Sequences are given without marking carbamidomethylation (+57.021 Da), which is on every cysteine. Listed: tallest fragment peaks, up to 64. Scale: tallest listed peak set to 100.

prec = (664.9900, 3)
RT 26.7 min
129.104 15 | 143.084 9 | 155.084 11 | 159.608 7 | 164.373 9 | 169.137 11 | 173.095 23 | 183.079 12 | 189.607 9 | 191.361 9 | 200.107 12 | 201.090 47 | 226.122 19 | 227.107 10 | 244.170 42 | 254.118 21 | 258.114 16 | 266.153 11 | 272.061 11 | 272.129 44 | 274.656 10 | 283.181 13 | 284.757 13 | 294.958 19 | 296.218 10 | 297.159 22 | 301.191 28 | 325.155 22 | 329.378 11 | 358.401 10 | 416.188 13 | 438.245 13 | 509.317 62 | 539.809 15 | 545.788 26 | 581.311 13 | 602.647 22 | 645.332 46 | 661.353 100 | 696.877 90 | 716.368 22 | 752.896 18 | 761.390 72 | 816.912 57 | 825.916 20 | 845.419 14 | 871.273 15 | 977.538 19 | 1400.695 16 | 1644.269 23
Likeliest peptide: EAAAQ[Deamidated]EAGADTPGKGEPPAPK
Confidence: probable
Precursor mass error: +2.3 ppm
Bonds covered: 9 of 20
Protein match: Formin-like protein 1 (FMNL1, O95466)
Residues: 1010-1030
Order not shown by the fragments: E1-A2, G8-D10, T11-E16, P17-A19, P20-K21
Fragment assignments:
| m/z | ion |
|---|---|
| 129.10 | y1-H2O+ |
| 143.08 | AA internal |
| 155.08 | PG internal |
| 173.10 | a2+ |
| 183.08 | b2-H2O+ |
| 200.11 | AGA internal |
| 201.09 | b2+ |
| 227.11 | EP internal |
| 244.17 | y2+ |
| 254.12 | b3-H2O+ |
| 258.11 | EAG internal |
| 266.15 | PPA internal |
| 272.13 | b3+ |
| 283.18 | PGK internal |
| 325.16 | b4-H2O+ |
| 509.32 | y5+ |
| 539.81 | y11++ |
| 661.35 | y14++ |
| 696.88 | y15++ |
| 761.39 | y16++ |
| 816.91 | y17-H2O++ |
| 825.92 | y17++ |

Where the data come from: Organism of origin: Homo sapiens. The proteins had been digested by trypsin. For these spectra the fragmentation method was HCD.